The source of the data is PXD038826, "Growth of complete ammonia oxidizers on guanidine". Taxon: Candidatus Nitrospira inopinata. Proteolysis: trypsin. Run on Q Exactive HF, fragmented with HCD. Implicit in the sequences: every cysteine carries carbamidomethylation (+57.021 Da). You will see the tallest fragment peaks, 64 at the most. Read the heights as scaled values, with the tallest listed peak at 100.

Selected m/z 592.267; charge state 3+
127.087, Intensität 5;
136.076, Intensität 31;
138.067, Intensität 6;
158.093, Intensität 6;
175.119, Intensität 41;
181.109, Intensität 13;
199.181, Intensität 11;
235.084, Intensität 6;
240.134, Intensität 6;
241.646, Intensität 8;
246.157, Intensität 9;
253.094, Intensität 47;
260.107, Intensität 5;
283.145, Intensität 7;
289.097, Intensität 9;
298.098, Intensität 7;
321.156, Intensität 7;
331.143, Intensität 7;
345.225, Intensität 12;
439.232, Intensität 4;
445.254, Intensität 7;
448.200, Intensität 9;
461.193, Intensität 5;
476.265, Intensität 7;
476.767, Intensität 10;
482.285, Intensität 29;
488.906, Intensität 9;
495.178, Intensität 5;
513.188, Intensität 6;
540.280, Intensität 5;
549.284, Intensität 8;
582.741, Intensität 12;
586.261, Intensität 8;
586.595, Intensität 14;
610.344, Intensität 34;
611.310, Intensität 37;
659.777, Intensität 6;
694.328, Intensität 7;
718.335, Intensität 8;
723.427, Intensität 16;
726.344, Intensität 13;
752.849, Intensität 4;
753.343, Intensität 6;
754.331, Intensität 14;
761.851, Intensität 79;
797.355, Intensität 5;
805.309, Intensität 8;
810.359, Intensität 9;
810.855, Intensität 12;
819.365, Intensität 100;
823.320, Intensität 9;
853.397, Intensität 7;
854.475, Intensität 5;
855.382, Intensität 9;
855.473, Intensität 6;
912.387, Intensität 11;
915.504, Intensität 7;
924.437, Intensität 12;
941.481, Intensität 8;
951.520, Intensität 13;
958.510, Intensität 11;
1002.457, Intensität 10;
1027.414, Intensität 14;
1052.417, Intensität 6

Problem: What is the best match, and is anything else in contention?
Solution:
1. HDSYNRFEDATTYR: secure

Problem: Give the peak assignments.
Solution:
y13^2	819.365
y12^2	761.851
b2	253.094
y1	175.119
y5	611.310
immonium Y	136.076
precursor-NH3^3	586.595
y6	726.344
b9^2	582.741
y13-NH3^2	810.855
y8	1002.457
y7	855.382
y13-H2O^2	810.359
y11^2	718.335
precursor-H2O^3	586.261
y2-NH3	321.156
y1-NH3	158.093
y12-NH3^2	753.343
b11-H2O^2	659.777
b2-H2O	235.084
y4	540.280
y12-H2O^2	752.849
y3	439.232

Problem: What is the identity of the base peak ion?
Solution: For m/z 819.365, the assignment is y13^2: the last 13 residues (DSYNRFEDATTYR), charge 2+.

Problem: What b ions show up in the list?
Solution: b2 and b9.

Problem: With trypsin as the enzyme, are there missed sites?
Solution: Missed cleavages: 1; C-terminal to R6.